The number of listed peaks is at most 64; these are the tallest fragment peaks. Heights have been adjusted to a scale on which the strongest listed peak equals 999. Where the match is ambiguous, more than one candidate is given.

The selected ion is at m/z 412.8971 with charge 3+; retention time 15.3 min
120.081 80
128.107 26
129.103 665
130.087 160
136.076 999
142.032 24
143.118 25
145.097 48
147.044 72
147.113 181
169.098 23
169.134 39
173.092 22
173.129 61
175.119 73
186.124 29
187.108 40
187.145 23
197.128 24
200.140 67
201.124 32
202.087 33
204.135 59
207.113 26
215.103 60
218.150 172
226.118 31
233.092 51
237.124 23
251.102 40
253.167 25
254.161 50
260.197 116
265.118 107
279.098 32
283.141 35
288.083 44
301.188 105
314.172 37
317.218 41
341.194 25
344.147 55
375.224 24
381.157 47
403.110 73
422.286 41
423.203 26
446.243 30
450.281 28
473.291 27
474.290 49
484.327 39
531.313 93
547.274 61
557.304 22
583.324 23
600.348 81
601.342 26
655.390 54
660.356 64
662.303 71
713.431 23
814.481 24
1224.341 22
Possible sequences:
#1 MKYTIGNKPGK	99%
Mods: none
Precursor mass error: -0.1 ppm
Backbone bonds with an ion: 6 of 10
Neutral mass: 1235.669 Da
Stretches of unproven order: M1-Y3, G6-K8
Peaks accounted for:
y1 147.113
y2 204.135
y3 301.188
y6 600.348
y7 713.431
y8 814.481
b3 423.203
y1-H2O 129.103
y1-NH3 130.087
y2-H2O 186.124
y2-NH3 187.108
y6-NH3 583.324
Imm-Y 136.076

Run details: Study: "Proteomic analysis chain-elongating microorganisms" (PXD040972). Cell pellets lysed by bead beating in TEAB/NaDOC/B-PER, TCA precipitation, reduction, alkylation, trypsin digestion, HLB SPE; nanoLC C18 (EASY-nLC 1200) with Q Exactive Plus Orbitrap, DDA top 10, label-free quantification. The sample: organism: Clostridium kluyveri-dominated enrichment culture; material: cell pellet; medium: mineral medium. Enzyme: trypsin. Fragmentation = HCD.